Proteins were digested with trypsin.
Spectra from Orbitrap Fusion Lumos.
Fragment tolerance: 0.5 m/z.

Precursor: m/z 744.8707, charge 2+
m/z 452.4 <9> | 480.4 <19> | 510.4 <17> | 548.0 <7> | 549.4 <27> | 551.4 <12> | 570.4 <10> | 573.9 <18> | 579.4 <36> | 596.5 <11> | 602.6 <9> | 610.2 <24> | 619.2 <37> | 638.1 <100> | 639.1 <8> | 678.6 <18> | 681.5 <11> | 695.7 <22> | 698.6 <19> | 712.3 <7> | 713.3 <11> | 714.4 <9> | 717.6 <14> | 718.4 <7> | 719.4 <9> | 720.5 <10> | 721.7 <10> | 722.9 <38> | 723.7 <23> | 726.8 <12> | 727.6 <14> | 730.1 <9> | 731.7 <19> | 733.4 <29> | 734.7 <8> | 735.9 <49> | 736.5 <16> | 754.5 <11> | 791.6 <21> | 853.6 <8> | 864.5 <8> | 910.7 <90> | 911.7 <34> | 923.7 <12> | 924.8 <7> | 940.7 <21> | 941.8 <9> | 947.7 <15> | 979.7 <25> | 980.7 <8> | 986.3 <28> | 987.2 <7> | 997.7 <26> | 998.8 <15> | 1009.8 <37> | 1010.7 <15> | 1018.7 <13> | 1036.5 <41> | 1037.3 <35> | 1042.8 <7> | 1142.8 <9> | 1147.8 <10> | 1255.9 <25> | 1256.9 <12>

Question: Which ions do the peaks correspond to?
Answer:
510.4	y4
754.5	y6
853.6	y7
910.7	y8
1009.8	y9
602.6	y11^2+
638.1	y12^2+
695.7	y13^2+
480.4	b5
579.4	b6
864.5	b9
979.7	b10
1142.8	b11
1255.9	b12
717.6	b8-18
452.4	a5
551.4	a6
735.9	precursor-18^2+
911.7	y8 iso1
980.7	b10 iso1
1010.7	y9 iso1
1256.9	b12 iso1

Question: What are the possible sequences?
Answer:
- VDAGHVGVEDYISK (0.90)
- NNLEAGVLEPAM(+15.99)SK (0.05)
The fragments do not clearly separate these candidates.

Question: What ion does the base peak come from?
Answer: Ion: y12^2+. m/z: 638.1. Corresponds to the last 12 residues (AGHVGVEDYISK), charge 2+.